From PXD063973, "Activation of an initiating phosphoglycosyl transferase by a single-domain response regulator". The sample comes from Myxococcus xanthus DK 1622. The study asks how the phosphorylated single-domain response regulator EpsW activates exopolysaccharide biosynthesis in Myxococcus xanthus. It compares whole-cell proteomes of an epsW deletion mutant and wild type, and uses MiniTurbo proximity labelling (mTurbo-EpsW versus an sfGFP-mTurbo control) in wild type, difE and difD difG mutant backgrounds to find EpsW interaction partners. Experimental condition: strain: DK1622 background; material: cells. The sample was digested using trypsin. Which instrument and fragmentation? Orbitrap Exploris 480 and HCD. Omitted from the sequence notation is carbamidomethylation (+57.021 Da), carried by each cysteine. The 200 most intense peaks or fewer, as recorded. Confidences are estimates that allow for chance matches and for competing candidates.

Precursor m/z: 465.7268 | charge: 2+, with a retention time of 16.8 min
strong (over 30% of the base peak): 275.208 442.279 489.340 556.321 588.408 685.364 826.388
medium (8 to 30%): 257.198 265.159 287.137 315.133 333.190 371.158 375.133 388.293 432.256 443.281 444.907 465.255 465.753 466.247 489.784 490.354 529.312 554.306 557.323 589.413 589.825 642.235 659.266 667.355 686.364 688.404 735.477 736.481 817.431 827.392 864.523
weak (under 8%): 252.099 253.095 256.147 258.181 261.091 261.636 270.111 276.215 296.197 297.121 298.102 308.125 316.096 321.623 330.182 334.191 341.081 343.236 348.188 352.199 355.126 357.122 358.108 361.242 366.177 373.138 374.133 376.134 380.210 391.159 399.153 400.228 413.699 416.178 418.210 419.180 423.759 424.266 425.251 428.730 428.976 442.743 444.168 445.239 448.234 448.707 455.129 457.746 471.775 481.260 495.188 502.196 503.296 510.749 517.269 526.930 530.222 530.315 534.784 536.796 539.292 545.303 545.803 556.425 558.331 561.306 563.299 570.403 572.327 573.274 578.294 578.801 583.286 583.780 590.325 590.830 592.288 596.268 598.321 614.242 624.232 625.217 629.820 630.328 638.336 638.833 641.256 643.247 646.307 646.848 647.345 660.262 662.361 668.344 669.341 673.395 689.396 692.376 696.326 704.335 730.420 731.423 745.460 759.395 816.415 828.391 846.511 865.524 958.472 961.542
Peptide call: NMENPLGR (0.99)
Chemical formula: C37H63N13O13S; Intensity explained: 26%; Protein match: Carbonic anhydrase (MXAN_0617, Q1DEN8); Protein positions: 31-38; Precursor neutral mass: 929.439 Da; Stretches of unproven order: N1-M2, P5-R8
Explained peaks:
442.279	y4
556.321	y5
685.364	y6
375.133	b3
424.266	y4-H2O
425.251	y4-NH3
539.292	y5-NH3
667.355	y6-H2O
357.122	b3-H2O
358.108	b3-NH3
376.134	b3 isotope
443.281	y4 isotope
557.323	y5 isotope
558.331	y5 2nd isotope
686.364	y6 isotope
Likely co-fragmented peptide: TNAENEFVTIKK (3+), giving y2 275.208, b3 287.137, y3 388.293, b4 416.178, y4 489.340, b5 530.222, y5 588.408, b6 659.266, y6 735.477, y7 864.523